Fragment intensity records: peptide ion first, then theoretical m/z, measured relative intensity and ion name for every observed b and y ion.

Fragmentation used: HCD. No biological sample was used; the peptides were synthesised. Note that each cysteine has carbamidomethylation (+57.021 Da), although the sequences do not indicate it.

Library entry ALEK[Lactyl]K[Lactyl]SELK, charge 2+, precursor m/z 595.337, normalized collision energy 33
147.113:48% y1
185.128:53% b2
260.197:28% y2
314.171:4% b3
389.239:7% y3
438.755:9% y6²⁺
476.271:41% y4
503.277:5% y7²⁺
514.287:6% b4
559.819:9% y8²⁺
676.388:63% y5
714.403:2% b5
876.504:62% y6
1005.546:100% y7
1043.562:3% b8
1118.630:6% y8

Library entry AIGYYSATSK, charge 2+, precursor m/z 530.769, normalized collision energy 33
147.113:9% y1
185.128:28% b2
234.145:8% y2
242.150:10% b3
335.193:20% y3
405.213:1% b4
406.230:8% y4
493.262:19% y5
656.325:31% y6
819.388:10% y7
876.410:100% y8
989.494:1% y9

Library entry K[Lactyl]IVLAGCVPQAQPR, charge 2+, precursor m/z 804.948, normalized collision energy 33
175.119:15% y1
272.172:22% y2
314.207:100% b2
400.230:9% y3
413.276:83% b3
471.267:7% y4
526.360:12% b4
597.397:3% b5
696.379:97% y6
795.447:18% y7
1012.499:25% y9

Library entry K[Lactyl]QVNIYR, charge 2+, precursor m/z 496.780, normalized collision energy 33
175.119:37% y1
329.182:29% b2
338.182:17% y2
409.724:1% b6²⁺
428.250:8% b3
451.266:8% y3
542.293:2% b4
565.309:39% y4
655.377:1% b5
664.378:100% y5
792.436:46% y6